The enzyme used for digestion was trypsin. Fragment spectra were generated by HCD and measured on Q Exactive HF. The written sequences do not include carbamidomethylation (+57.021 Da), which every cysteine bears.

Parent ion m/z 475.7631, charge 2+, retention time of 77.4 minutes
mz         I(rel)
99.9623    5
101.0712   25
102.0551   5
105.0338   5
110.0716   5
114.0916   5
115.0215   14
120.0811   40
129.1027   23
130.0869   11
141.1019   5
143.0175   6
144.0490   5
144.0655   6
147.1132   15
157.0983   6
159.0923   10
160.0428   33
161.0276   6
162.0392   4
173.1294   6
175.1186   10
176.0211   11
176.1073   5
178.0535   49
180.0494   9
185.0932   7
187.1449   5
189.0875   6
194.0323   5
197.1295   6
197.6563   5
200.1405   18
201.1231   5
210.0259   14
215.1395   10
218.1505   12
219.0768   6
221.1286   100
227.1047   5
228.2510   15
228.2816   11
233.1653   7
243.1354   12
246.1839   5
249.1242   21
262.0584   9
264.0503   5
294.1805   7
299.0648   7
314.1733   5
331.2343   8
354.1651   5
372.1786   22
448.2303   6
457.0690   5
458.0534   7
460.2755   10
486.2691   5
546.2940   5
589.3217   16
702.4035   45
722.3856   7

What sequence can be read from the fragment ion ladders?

Precursor at m/z 475.7631 and 2+, hence neutral mass 949.512 Da.

Series: y; read from: C-terminus; start: water plus a proton (19.018):
y1 147.1132: +128.0954 = K
y2 218.1505: +71.0373 = A
y3 331.2343: +113.0838 = L/I
y4 460.2755: +129.0412 = E
y5 589.3217: +129.0462 = E
y6 702.4035: +113.0818 = L/I
The last y ion falls 248.12 short of MH+, which corresponds to maybe F + T; order not shown

Sequence with mass gaps: {248.12}LEELAK. I and L are not distinguished.

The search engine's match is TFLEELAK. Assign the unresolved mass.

TF weighs 248.116, for the gap of 248.12.
The whole peptide comes to 949.512 Da, against 949.512 measured.

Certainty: 0.99
Peak annotations:
ion	m/z
immonium E	102.06
immonium F	120.08
y1-H2O	129.10
y1-NH3	130.09
y1	147.11
y2-H2O	200.14
y2-NH3	201.12
y2	218.15
a2	221.13
b2	249.12
int. ELA	314.17
y3	331.23
int. LEE-H2O	354.17
int. LEE	372.18
y4	460.28
y5	589.32
y6	702.40